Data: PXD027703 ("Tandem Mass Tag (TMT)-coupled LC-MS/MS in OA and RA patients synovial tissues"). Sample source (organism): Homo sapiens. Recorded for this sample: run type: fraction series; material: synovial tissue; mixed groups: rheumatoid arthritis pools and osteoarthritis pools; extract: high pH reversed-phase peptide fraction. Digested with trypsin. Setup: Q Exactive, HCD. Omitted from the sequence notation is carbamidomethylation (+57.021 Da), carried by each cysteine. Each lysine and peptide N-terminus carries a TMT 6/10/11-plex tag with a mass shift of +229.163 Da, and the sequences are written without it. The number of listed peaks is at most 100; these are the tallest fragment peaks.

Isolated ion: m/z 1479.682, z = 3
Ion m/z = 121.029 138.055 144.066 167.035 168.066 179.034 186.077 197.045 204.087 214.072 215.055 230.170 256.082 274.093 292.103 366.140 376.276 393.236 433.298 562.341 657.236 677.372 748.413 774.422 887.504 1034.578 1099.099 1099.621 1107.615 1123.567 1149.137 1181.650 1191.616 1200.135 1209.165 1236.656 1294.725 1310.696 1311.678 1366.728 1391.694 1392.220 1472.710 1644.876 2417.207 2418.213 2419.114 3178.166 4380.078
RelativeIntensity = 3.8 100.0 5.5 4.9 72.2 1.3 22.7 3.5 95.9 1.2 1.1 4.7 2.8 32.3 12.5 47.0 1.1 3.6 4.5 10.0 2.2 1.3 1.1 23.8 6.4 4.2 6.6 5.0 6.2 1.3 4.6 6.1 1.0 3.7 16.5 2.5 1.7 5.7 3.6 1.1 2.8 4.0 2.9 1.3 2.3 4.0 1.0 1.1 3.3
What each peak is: 138.055: HexNAc fragment oxonium, 144.066: HexNAc fragment oxonium, 168.066: HexNAc-2H2O oxonium, 186.077: HexNAc-H2O oxonium, 204.087: HexNAc oxonium, 230.170: tag ion, 366.140: HexHexNAc oxonium, 376.276: y1+, 393.236: b1+, 433.298: y2+, 562.341: y3+, 748.413: b5+, 774.422: y5+, 887.504: y6+, 1034.578: y7+, 1107.615: Y0++, 1181.650: y8+, 1209.165: Y1++, 1294.725: y9+, 1310.696: b10-NH3+
Candidate: YLGNATAIFFLPDEGK, glycosylated (about 2223 Da of glycan, composition uncertain)
Certainty: 90%
Lower-ranked matches: -
Measured neutral mass: 4436.024 Da